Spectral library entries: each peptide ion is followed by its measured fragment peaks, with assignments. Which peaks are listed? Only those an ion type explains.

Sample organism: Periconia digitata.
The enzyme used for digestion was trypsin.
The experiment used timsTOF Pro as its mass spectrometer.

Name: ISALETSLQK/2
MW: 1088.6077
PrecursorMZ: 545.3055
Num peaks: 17
254.144 2 b3-H2O
275.166 4 y2
367.229 2 b4-H2O
385.246 2 b4
388.257 5 y3
431.211 3 int(LETS)
475.280 4 y4
488.762 5 y9++
558.332 2 y5-H2O
576.330 22 y5
687.362 6 y6-H2O
705.374 63 y6
818.460 54 y7
889.492 100 y8
926.481 2 b9-NH3
958.513 30 y9-H2O
976.527 91 y9
Chance of being right: 99%

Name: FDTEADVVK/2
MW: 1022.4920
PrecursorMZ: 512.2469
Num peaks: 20
235.109 4 a2
246.176 1 y2
263.102 2 b2
345.247 5 y3
346.122 5 int(DTE)
364.142 2 b3
415.179 4 int(EADV)
417.157 14 int(DTEA)
460.269 7 y4
475.174 2 b4-H2O
503.744 2 prec-NH3++
531.309 24 y5
546.213 2 b5-H2O
642.340 5 y6-H2O
660.348 33 y6
743.388 4 y7-H2O
761.399 100 y7
778.330 5 b7
858.415 22 y8-H2O
876.423 96 y8
Chance of being right: 99%

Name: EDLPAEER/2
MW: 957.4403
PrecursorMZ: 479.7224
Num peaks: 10
227.062 1 b2-H2O
245.077 1 b2
304.159 1 y2
433.198 4 y3
504.235 20 y4
584.261 4 y5-NH3
601.290 100 y5
714.371 16 y6
811.391 1 y7-H2O
829.399 6 y7
Chance of being right: 99%

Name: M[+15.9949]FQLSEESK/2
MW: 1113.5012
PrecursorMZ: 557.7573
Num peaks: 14
295.106 19 b2
402.189 9 y7-NH3++
423.169 6 b3
474.216 6 y4-H2O
536.248 10 b4
549.237 8 prec-NH3++
561.259 5 y5-H2O
579.268 36 y5
605.285 6 b5-H2O
692.341 34 y6
752.333 5 b6
802.377 21 y7-H2O
820.396 100 y7
967.468 6 y8
Chance of being right: 99%